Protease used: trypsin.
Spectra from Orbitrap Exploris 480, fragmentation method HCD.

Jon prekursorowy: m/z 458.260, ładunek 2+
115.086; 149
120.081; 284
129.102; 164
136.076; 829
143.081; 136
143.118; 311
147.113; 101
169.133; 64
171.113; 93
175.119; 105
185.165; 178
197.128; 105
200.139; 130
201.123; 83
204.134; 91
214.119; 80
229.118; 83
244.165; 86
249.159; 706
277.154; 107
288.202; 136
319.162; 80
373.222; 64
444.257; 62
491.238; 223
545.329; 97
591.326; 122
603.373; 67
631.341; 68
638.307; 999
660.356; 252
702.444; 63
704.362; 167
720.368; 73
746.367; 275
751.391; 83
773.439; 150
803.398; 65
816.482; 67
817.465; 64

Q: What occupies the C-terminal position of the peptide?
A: Lysine (K)

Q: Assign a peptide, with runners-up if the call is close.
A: AAIDLIDGK (prob. 99%)

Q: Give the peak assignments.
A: a2 at 115.086, y1-H2O at 129.102, b2 at 143.081, y1 at 147.113, y2 at 204.134, y3 at 319.162, y5 at 545.329, y6 at 660.356, b8-H2O at 751.391, y7 at 773.439